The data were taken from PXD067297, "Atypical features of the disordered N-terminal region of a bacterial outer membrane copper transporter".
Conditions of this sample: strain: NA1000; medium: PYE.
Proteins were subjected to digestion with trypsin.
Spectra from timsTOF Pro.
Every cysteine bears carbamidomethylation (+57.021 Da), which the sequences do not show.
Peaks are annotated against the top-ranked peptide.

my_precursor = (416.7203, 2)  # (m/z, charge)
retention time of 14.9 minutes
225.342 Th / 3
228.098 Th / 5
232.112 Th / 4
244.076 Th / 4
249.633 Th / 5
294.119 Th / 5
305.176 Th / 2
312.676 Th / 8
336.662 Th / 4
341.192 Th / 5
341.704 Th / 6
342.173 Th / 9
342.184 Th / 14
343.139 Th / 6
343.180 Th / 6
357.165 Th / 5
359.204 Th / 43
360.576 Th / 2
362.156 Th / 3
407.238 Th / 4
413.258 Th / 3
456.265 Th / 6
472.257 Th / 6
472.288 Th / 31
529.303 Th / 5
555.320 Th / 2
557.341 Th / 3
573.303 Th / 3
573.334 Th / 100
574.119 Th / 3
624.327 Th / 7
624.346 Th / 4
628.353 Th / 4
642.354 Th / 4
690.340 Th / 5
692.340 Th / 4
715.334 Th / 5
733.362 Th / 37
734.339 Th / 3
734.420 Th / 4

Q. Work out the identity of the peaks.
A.
mz,ion
359.204,y3 +PSR
472.288,y4 +L
573.334,y5 +T
733.362,y6 +C
341.192,y3-H2O
342.173,y3-NH3
555.320,y5-H2O
343.139,b3-H2O
232.112,a2

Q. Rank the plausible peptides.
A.
#1 VCTLPSR, probability 99%